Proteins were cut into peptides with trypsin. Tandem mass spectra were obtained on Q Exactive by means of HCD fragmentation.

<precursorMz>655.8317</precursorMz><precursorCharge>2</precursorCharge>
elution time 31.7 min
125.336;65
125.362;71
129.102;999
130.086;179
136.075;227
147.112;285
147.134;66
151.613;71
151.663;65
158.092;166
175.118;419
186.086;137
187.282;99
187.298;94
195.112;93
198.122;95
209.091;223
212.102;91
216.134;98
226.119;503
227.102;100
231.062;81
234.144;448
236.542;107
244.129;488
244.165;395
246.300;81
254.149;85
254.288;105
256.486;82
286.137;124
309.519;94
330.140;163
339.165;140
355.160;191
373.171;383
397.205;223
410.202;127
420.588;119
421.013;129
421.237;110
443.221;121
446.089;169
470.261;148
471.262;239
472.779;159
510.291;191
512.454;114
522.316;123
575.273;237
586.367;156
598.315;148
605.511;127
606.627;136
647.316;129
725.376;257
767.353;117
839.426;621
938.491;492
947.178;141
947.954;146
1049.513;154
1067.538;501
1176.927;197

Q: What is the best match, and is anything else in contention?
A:
* DKEVNSQLYSK [99%]

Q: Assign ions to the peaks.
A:
- 129.102: y1-H2O
- 130.086: y1-NH3
- 136.075: immonium Y
- 147.112: y1
- 216.134: a2
- 226.119: b2-H2O
- 227.102: b2-NH3
- 234.144: y2
- 244.129: b2
- 330.140: int. NSQ
- 355.160: b3-H2O
- 373.171: b3
- 397.205: y3
- 443.221: int. NSQL
- 510.291: y4
- 598.315: y10^2
- 647.316: precursor-NH3^2
- 725.376: y6
- 839.426: y7
- 938.491: y8
- 1049.513: y9-H2O
- 1067.538: y9